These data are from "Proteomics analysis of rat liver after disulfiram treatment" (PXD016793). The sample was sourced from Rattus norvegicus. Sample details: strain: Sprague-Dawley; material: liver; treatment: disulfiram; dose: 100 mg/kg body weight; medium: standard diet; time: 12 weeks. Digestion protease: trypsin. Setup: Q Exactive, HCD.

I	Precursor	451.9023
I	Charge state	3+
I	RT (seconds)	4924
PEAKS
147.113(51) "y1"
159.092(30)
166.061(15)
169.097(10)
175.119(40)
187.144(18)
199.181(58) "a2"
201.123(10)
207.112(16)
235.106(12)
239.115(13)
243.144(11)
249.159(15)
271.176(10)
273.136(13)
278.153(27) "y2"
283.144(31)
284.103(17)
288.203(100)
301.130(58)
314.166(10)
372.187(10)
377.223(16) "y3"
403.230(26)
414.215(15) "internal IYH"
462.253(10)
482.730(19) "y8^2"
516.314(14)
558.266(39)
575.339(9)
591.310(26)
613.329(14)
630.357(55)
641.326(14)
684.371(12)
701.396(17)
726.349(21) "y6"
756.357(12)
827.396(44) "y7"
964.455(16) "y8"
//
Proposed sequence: IIYHTSFDVMK (prob. 99%)
Mods: none; Chemical formula: C63H96N14O17S; Monoisotopic mass: 1352.6799 Da; Error: +3.8 ppm; Matched intensity: 28%; Bond coverage: 6 of 10; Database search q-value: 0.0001